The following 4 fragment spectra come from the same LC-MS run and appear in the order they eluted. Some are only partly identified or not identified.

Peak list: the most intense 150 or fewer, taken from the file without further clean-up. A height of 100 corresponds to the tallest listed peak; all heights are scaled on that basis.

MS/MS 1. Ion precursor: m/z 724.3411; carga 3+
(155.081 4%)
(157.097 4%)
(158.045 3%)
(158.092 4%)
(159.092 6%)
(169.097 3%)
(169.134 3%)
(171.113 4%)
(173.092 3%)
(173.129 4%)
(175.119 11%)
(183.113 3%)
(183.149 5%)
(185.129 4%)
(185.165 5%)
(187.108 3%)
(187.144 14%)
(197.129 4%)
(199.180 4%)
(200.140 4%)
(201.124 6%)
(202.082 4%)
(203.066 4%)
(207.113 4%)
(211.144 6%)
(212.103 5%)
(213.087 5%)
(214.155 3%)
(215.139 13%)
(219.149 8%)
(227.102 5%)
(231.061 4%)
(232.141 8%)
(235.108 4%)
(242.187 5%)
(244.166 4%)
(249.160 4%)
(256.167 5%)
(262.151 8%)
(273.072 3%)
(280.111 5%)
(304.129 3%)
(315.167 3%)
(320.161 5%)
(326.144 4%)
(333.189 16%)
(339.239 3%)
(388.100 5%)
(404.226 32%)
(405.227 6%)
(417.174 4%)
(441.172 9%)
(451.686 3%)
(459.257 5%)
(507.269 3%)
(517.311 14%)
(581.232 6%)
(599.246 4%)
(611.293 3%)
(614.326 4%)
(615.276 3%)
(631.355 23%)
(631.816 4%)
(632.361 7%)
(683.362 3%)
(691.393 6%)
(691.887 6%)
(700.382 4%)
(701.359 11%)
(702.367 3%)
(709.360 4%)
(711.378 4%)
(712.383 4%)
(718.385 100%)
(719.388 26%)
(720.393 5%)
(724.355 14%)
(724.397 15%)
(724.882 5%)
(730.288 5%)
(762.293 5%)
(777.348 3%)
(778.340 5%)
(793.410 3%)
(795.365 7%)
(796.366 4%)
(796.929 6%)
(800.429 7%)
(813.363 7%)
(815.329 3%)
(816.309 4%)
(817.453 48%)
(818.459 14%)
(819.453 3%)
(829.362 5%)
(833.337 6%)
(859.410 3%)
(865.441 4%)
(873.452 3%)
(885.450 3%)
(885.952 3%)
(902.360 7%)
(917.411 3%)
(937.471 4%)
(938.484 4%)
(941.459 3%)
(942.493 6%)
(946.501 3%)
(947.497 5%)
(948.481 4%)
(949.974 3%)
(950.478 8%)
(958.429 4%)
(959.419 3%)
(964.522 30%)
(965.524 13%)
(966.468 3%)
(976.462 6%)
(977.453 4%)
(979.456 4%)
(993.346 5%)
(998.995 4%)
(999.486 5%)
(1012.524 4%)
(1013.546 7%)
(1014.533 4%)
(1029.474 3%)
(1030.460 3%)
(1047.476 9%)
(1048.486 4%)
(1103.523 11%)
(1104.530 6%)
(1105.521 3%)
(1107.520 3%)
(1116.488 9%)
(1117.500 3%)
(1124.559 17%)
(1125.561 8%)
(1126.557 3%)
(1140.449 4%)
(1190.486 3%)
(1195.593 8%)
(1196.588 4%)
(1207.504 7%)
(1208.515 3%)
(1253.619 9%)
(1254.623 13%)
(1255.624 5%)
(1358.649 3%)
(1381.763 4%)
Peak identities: y1 (175.119); y2 (232.141); y3 (333.189); y4 (404.226); y5 (517.311); y6 (631.355); y7 (718.385); y8 (817.453); y9 (964.522); y10 (1124.559); y11 (1195.593); y12 (1358.649); y19(2+) (1029.474); b2 (215.139); b10 (1047.476); b11 (1207.504); y1-NH3 (158.092); y6-NH3 (614.326); y7-H2O (700.382); y7-NH3 (701.359); y8-NH3 (800.429); y9-NH3 (947.497); y10-NH3 (1107.520); b2-H2O (197.129); b8-H2O (795.365); b9-H2O (958.429); b9-NH3 (959.419); b11-NH3 (1190.486); a2 (187.144); AT-H2O internal (155.081); VS-H2O internal (169.097); AT internal (173.092); LA internal (185.129); VS internal (187.108); SN internal (202.082); YA-CO internal (207.113); PN internal (212.103); YA internal (235.108); SNL internal (315.167); PNN internal (326.144); PNNN[Deamidated] internal (441.172); PNNN[Deamidated]GT internal (599.246); y4 13C (405.227); y6 13C (632.361); y7-NH3 13C (702.367); y7 13C (719.388); y7 13C2 (720.393); b8-H2O 13C (796.366); y8 13C (818.459); y9 13C (965.524); b10 13C (1048.486); y10 13C (1125.561); y10 13C2 (1126.557); y11 13C (1196.588); b11 13C (1208.515)
ID: ITPNNN[Deamidated]GTYAC[Carbamidomethyl]FVSNLATGR
Posterior probability: 0.70
Also possible: ITPNN[Deamidated]NGTYAC[Carbamidomethyl]FVSNLATGR (prob. 0.15); ITPN[Deamidated]NNGTYAC[Carbamidomethyl]FVSNLATGR (prob. 0.10)
These differ only in where the modification sits.
Precursor neutral mass: 2170.001 Da

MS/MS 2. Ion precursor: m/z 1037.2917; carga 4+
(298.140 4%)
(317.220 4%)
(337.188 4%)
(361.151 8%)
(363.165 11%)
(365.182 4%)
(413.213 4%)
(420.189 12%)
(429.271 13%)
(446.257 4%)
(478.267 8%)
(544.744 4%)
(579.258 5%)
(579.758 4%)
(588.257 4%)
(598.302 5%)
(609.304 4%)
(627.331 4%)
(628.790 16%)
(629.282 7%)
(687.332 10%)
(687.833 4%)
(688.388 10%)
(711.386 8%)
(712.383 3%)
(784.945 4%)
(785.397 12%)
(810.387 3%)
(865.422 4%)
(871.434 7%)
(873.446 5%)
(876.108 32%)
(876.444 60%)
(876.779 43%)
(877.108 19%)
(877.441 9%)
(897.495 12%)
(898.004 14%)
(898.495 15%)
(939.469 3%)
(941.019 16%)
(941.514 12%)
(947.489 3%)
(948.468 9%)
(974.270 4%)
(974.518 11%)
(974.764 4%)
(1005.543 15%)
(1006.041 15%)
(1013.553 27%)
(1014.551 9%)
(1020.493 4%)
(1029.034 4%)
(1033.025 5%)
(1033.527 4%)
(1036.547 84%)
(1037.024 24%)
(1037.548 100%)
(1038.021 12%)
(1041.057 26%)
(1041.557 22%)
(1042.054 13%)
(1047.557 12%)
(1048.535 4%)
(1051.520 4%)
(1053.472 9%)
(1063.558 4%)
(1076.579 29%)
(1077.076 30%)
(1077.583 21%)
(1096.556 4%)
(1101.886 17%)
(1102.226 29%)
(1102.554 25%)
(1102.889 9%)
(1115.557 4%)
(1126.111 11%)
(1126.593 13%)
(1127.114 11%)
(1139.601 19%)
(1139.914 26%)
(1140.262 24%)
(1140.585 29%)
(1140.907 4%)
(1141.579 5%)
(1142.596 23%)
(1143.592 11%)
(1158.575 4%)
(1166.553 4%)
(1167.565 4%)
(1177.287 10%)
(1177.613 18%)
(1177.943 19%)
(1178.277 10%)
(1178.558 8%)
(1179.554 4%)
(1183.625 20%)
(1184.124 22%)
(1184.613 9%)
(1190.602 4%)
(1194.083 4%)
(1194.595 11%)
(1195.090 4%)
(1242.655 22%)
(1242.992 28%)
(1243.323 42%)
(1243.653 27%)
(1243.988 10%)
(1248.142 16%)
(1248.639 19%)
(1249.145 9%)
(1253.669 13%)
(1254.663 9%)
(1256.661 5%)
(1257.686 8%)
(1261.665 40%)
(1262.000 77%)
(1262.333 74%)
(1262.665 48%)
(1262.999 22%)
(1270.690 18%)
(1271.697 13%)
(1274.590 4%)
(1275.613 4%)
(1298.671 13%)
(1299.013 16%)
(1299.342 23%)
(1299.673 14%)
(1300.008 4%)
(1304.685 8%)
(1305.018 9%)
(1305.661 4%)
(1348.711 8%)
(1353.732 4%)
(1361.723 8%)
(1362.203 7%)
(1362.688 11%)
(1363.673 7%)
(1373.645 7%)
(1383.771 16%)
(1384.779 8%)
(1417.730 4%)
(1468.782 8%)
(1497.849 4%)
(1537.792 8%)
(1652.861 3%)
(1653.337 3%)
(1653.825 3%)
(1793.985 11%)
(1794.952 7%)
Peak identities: y3 (317.220); y4 (446.257); y6 (688.388); y9 (1013.553); y10 (1142.596); y11 (1270.690); y12 (1383.771); y16 (1793.985); y16(2+) (897.495); y17(2+) (941.019); y18(2+) (1005.543); y19(2+) (1041.057); y20(2+) (1076.579); y21(2+) (1126.111); y22(2+) (1183.625); y23(2+) (1248.142); y24(2+) (1304.685); y25(2+) (1361.723); y32(3+) (1101.886); y33(3+) (1139.601); y34(3+) (1177.287); y36(3+) (1242.655); y37(3+) (1261.665); b3 (363.165); b4 (420.189); b16 (1537.792); b21(2+) (1033.025); y7-H2O (785.397); y11-NH3 (1253.669); y11-NH3(2+) (627.331); b6-H2O (598.302); b7-H2O (711.386); b19-NH3(2+) (939.469); b24-H2O(2+) (1167.565); PEA internal (298.140); b7-H2O 13C (712.383); y16(2+) 13C (898.004); y17(2+) 13C (941.514); y18(2+) 13C (1006.041); y9 13C (1014.551); b21(2+) 13C (1033.527); y19(2+) 13C (1041.557); y19(2+) 13C2 (1042.054); y20(2+) 13C (1077.076); y20(2+) 13C2 (1077.583); y32(3+) 13C (1102.226); y32(3+) 13C2 (1102.554); y32(3+) 13C3 (1102.889); y10 13C (1143.592); y34(3+) 13C (1177.613); y34(3+) 13C2 (1177.943); y34(3+) 13C3 (1178.277); y22(2+) 13C (1184.124); y36(3+) 13C (1242.992); y36(3+) 13C2 (1243.323); y36(3+) 13C3 (1243.653); y23(2+) 13C (1248.639); y23(2+) 13C2 (1249.145); y11-NH3 13C (1254.663); y37(3+) 13C (1262.000); y37(3+) 13C2 (1262.333); y37(3+) 13C3 (1262.665); y11 13C (1271.697); y12 13C (1384.779)
ID: SFQGPVLIGSSHGGVNIEDVAAESPEAIIKEPIDIEEGIK isolated at M+1
Posterior probability: 0.90
PTMs: none
Precursor neutral mass: 4145.138 Da (M+1 peak)

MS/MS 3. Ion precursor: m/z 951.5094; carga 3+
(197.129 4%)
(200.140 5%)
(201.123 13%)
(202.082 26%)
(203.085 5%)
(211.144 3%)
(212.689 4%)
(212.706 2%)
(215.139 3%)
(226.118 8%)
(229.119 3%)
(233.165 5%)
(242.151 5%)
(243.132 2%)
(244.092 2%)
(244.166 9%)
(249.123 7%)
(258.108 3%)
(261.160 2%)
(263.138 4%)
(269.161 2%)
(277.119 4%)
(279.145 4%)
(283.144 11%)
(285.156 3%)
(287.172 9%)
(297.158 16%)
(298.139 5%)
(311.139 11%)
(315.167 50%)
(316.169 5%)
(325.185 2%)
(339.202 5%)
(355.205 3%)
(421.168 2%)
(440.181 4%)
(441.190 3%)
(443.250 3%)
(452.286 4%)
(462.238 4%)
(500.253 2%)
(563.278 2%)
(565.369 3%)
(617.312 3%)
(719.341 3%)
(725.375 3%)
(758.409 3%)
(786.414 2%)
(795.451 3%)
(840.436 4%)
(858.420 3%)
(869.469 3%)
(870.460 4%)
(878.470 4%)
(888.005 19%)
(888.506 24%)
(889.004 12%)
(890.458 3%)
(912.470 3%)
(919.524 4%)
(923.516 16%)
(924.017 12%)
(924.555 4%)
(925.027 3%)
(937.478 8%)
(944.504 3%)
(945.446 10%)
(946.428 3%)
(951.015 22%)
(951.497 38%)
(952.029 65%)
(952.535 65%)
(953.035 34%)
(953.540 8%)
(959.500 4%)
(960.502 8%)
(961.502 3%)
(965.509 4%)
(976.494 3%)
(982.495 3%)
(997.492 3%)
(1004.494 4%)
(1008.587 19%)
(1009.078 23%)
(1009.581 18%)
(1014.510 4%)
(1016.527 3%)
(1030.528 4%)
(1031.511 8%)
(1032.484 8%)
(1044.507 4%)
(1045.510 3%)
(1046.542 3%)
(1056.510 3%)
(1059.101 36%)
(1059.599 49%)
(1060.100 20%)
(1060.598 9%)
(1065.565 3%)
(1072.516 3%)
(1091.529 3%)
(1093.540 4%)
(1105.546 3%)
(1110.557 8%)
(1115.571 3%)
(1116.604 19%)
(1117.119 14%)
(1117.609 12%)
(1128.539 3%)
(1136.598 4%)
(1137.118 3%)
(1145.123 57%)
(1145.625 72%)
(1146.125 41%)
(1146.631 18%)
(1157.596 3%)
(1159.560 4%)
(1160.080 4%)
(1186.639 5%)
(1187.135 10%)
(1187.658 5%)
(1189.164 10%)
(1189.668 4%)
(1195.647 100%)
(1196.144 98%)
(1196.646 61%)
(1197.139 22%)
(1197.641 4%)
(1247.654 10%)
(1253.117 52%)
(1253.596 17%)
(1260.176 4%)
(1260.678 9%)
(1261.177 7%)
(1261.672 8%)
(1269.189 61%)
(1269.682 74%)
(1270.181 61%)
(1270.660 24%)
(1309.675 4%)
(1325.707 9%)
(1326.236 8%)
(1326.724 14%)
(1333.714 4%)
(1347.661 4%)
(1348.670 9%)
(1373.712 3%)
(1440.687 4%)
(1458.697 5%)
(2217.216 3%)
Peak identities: y13(2+) (795.451); y15(2+) (888.005); y16(2+) (923.516); y18(2+) (1008.587); y19(2+) (1059.101); y20(2+) (1116.604); y21(2+) (1145.123); y22(2+) (1195.647); y23(2+) (1269.189); y24(2+) (1325.707); b2 (202.082); b3 (315.167); b4 (462.238); b5 (563.278); y21-NH3(2+) (1136.598); y22-H2O(2+) (1186.639); y22-NH3(2+) (1187.135); y23-H2O(2+) (1260.176); y23-NH3(2+) (1260.678); b3-H2O (297.158); b3-NH3 (298.139); b19-NH3(2+) (1004.494); a3 (287.172); TL-H2O internal (197.129); SL internal (201.123); PL internal (211.144); TL internal (215.139); LF-CO internal (233.165); LGA internal (242.151); FT internal (249.123); LF internal (261.160); b2 13C (203.085); b3 13C (316.169); y15(2+) 13C (888.506); y15(2+) 13C2 (889.004); y16(2+) 13C (924.017); y19(2+) 13C (1059.599); y19(2+) 13C2 (1060.100); y19(2+) 13C3 (1060.598); y21(2+) 13C (1145.625); y21(2+) 13C2 (1146.125); y21(2+) 13C3 (1146.631); y22(2+) 13C (1196.144); y22(2+) 13C2 (1196.646); y22(2+) 13C3 (1197.139); y23-NH3(2+) 13C (1261.177); y23-NH3(2+) 13C2 (1261.672); y23(2+) 13C (1269.682); y23(2+) 13C2 (1270.181)
ID: NSLFTGDTLGAGQFSFQRPLLVLVDR isolated at M+1
Posterior probability: 0.90
PTMs: none
Precursor neutral mass: 2851.506 Da (M+1 peak)

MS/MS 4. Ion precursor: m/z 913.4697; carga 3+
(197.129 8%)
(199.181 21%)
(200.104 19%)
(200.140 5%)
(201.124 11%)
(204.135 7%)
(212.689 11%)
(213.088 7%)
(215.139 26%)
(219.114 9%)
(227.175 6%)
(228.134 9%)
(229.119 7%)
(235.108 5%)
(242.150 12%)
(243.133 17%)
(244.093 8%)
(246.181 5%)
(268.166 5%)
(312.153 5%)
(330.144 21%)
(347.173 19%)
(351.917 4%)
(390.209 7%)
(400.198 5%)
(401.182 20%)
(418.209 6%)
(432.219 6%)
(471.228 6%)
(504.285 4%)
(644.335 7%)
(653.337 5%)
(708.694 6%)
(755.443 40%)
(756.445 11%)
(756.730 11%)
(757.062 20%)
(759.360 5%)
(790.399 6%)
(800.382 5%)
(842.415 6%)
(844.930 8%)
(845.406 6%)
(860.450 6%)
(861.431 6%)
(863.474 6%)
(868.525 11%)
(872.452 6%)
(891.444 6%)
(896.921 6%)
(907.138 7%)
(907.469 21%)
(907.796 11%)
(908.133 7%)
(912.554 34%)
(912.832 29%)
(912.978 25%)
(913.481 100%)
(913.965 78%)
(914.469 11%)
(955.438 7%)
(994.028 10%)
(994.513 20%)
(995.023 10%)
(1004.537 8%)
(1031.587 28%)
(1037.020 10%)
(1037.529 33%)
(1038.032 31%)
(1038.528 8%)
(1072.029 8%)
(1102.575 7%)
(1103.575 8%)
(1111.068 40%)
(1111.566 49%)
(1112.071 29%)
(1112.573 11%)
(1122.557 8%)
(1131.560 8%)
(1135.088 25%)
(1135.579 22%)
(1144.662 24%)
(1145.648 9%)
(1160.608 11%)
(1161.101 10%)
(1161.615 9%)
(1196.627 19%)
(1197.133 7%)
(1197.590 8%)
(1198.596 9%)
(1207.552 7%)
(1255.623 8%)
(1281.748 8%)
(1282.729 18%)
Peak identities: y3 (432.219); y6 (755.443); y7 (868.525); y8 (1031.587); y9 (1144.662); y10 (1281.748); y16(2+) (994.028); y17(2+) (1037.529); y18(2+) (1111.068); y19(2+) (1160.608); b2 (200.104); b3 (347.173); b4 (418.209); y18-NH3(2+) (1102.575); b3-NH3 (330.144); b4-H2O (400.198); b4-NH3 (401.182); b8-H2O (790.399); b15-NH3(2+) (845.406); prec-H2O(3+) (907.138); prec-NH3(3+) (907.469); LI-CO internal (199.181); LD-CO internal (201.124); EL-CO internal (215.139); AF internal (219.114); LI internal (227.175); LD internal (229.119); FS internal (235.108); IQ internal (242.150); EL internal (243.133); DQ internal (244.093); y6 13C (756.445); prec-NH3(3+) 13C (907.796); prec-NH3(3+) 13C2 (908.133); y17(2+) 13C (1038.032); y17(2+) 13C2 (1038.528); y18(2+) 13C (1111.566); y18(2+) 13C2 (1112.071); y18(2+) 13C3 (1112.573); y19(2+) 13C (1161.101)
ID: QAFAVFSGELDQYHLYLPLIQER isolated at M+1
Posterior probability: 0.90
PTMs: none
Precursor neutral mass: 2737.387 Da (M+1 peak)

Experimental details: The sample originates from Homo sapiens. Experimental condition: material: lung tissue; clinical group: lung adenocarcinoma tumor; method: nanoLC-MS/MS, Q Exactive Plus, data-dependent, label-free. Proteins were proteolysed with trypsin. Fragmentation: HCD.